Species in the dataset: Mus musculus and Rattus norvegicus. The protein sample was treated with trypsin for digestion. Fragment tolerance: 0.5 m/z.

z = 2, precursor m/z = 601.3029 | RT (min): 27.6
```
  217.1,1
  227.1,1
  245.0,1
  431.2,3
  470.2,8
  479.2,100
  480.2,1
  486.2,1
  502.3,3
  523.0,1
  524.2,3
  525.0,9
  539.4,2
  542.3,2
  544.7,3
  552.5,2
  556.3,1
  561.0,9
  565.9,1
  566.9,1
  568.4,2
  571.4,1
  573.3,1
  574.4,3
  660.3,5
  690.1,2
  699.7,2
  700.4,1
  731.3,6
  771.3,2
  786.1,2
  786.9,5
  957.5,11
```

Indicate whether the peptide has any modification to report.
No reportable modification.

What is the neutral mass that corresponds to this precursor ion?
Evaluating 2 × (m/z − 1.00728) gives 1200.591 Da.

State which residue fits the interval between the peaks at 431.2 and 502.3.
The two peaks differ by 71.1; this matches alanine (A), residue mass 71.0.

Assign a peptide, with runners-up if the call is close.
{"IMPEAGTAGAQR": 0.99}

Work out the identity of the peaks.
y4 at 431.2 | y10-H2O 2+ at 470.2 | y10 2+ at 479.2 | y5 at 502.3 | b5-H2O at 524.2 | y11 2+ at 544.7 | y7 at 660.3 | y8 at 731.3 | y10 at 957.5

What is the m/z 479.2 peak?
Ion y10 2+ is the peak at m/z 479.2: the last 10 residues (PEAGTAGAQR), charge 2+.

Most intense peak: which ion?
The ion observed at m/z 479.2 is y10 2+. It represents the last 10 residues (PEAGTAGAQR), charge 2+.

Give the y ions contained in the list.
y4, y5, y7, y8, y10 and y11.

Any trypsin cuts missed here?
No.